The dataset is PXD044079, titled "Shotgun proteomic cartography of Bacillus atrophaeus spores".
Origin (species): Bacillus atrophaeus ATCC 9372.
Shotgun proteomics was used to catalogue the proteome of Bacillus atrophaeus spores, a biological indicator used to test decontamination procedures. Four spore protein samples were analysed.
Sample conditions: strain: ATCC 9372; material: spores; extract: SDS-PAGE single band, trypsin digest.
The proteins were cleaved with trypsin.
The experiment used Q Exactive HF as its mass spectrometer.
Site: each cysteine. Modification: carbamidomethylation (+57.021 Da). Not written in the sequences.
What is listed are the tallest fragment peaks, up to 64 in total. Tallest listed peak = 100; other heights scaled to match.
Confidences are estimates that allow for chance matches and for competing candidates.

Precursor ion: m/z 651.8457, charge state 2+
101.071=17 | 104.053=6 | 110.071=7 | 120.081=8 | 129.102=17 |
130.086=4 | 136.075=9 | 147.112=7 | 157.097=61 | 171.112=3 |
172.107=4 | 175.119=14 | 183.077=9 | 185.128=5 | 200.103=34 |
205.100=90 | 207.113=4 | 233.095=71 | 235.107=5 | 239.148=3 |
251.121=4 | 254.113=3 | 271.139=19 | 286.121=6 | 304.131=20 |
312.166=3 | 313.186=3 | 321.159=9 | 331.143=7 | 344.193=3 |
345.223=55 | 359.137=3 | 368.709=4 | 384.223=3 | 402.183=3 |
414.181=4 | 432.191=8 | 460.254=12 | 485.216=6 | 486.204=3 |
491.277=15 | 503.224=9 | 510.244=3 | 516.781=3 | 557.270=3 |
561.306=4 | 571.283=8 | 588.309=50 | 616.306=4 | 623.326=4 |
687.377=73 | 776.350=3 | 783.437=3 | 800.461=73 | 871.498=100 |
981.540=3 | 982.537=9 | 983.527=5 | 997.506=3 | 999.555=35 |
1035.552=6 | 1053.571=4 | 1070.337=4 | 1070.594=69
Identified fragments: 101.071 (Imm-Q), 104.053 (Imm-M), 171.112 (int. GI), 172.107 (int. AQ-28), 175.119 (y1), 185.128 (int. AL), 200.103 (int. AQ), 205.100 (a2), 233.095 (b2), 271.139 (int. AQA), 286.121 (b3-18), 304.131 (b3), 313.186 (int. QAL), 331.143 (int. MAQ), 344.193 (y6(2+)), 345.223 (y3), 384.223 (int. AQAL), 402.183 (int. MAQA), 414.181 (b4-18), 432.191 (b4), 460.254 (y4), 485.216 (b5-18), 486.204 (b5-17), 491.277 (y9-18(2+)), 503.224 (b5), 571.283 (y5-17), 588.309 (y5), 616.306 (b6), 687.377 (y6), 783.437 (y7-17), 800.461 (y7), 871.498 (y8), 981.540 (y9-18), 982.537 (y9-17), 999.555 (y9), 1053.571 (y10-17), 1070.594 (y10)
Assignment: TMAQALVQDGIR
Confidence: 99%
PTMs: none
Formula: C54H95N17O18S
Calculated mass: 1301.6762 Da
Bond coverage: 9 of 11
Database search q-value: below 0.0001
Protein's organism: Bacillus atrophaeus
Order taken from the database: T1-M2, G10-I11